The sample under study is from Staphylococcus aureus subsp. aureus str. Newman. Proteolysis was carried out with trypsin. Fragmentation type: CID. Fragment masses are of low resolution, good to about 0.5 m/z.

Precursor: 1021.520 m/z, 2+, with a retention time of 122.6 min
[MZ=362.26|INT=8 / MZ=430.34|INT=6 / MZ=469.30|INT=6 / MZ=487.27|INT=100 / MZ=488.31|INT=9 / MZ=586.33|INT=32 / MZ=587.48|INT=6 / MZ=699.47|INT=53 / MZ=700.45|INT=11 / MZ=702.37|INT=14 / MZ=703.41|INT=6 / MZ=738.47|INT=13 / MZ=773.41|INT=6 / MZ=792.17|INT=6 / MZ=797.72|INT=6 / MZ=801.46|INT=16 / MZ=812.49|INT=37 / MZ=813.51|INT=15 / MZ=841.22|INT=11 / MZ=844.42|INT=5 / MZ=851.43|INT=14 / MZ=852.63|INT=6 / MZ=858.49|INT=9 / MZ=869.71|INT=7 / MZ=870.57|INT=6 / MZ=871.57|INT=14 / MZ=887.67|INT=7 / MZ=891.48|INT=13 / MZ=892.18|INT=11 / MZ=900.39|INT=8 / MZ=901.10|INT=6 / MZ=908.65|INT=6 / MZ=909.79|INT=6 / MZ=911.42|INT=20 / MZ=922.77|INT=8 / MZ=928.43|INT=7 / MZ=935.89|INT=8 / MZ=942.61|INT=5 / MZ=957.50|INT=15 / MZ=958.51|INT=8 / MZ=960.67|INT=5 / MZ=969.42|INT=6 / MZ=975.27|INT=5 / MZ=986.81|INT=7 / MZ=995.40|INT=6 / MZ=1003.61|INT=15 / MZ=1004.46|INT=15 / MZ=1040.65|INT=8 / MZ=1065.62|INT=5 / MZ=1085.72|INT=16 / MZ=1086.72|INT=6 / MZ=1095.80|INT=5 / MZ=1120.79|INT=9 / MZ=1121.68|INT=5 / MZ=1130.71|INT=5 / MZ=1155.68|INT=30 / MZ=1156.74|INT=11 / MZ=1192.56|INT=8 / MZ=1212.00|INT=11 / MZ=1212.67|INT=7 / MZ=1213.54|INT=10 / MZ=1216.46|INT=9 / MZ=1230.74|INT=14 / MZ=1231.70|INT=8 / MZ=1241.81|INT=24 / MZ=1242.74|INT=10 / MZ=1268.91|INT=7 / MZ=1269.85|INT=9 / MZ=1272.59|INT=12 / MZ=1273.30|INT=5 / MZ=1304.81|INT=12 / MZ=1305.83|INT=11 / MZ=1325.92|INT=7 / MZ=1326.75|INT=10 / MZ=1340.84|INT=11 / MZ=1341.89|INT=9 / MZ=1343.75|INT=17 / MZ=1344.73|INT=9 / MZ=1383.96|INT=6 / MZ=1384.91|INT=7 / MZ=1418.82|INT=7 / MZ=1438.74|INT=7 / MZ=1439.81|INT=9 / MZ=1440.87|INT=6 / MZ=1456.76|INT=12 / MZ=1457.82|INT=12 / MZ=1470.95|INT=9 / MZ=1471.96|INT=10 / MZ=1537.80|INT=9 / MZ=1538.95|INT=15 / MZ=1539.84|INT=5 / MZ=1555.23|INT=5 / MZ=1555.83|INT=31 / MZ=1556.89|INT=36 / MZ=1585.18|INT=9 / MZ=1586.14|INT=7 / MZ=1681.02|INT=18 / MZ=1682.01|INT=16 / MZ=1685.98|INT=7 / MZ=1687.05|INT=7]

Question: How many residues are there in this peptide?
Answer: The peptide is 20 residues long.

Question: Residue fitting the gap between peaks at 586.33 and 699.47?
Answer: gap=113.14; residue=leucine or isoleucine (L/I); residue mass=113.08

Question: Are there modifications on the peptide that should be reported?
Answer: Yes. Mods: a heavy SILAC label on R20.

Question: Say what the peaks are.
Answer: 469.30 y5-H2O | 487.27 y5 | 488.31 y5 iso1 | 586.33 y6 | 587.48 y6 iso1 | 699.47 y7 | 700.45 y7 iso1 | 812.49 y8 | 813.51 y8 iso1 | 928.43 y18²⁺ | 1040.65 y10 | 1155.68 y11 | 1156.74 y11 iso1 | 1212.67 b12-H2O | 1213.54 b12-NH3 | 1326.75 b13-NH3 | 1343.75 b13 | 1344.73 b13 iso1 | 1438.74 b14-H2O | 1439.81 b14-NH3 | 1440.87 b14-NH3 iso1 | 1456.76 b14 | 1457.82 b14 iso1 | 1470.95 y14 | 1471.96 y14 iso1 | 1537.80 b15-H2O | 1555.83 b15 | 1556.89 b15 iso1 | 1685.98 y16 | 1687.05 y16 iso1

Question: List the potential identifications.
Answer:
#1 DAGLTNSDIDEVILVGGSTR[+10.0083]	very high, 99%